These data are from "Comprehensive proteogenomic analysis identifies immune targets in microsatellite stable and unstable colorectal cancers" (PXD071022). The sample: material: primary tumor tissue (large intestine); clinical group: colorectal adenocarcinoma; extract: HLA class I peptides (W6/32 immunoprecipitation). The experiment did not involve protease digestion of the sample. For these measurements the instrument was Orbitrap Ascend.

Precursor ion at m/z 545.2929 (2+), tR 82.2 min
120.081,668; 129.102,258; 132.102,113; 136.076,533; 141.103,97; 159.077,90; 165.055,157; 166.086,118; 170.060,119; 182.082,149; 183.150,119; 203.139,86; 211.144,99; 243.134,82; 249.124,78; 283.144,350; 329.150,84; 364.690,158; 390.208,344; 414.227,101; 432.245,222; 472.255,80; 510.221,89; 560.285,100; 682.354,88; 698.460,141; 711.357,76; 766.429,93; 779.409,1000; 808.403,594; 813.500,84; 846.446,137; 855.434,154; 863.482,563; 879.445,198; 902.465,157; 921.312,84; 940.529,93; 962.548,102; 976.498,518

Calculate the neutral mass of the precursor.
The value is 1088.571 Da, the product of (m/z − 1.00728) and 2.

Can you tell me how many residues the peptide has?
10 residues long.

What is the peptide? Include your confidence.
LPAPPHIDVM, probability 99%

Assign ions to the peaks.
249.124 y2
711.357 y6
808.403 y7
879.445 y8
976.498 y9
211.144 b2
940.529 b9
183.150 a2
560.285 internal-PPHID

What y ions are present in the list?
y2, y6, y7, y8 and y9.